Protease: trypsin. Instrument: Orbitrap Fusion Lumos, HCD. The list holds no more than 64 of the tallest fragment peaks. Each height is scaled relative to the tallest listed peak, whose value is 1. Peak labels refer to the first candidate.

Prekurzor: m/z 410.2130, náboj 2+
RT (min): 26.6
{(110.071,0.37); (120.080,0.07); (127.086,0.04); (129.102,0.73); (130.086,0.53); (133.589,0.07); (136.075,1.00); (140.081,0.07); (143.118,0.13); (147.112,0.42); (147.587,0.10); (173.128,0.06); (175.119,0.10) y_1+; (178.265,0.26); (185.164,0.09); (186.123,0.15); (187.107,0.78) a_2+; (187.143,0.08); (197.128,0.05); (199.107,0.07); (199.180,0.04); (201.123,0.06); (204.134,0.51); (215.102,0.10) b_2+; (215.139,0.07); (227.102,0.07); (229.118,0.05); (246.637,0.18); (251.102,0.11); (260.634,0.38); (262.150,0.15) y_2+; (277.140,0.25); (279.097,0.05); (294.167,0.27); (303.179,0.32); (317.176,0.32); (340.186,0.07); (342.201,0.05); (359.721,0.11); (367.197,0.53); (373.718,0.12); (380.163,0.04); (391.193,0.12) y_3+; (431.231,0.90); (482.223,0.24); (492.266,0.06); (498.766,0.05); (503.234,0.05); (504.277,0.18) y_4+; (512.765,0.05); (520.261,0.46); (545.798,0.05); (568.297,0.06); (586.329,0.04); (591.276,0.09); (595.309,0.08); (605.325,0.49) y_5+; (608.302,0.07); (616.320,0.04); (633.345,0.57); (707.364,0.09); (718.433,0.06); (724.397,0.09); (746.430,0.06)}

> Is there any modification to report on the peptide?
No, nothing to report.

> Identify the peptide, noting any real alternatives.
DVTLESR - 95%
Probably mixed in: HRPELIDYGK/3 at m/z 409.89, with y_1+ 147.112, y_2+ 204.134, b_2+ 294.167, y_3+ 367.197, y_4+ 482.223, b_4+ 520.261, y_5+ 595.309, b_5+ 633.345, b_6+ 746.430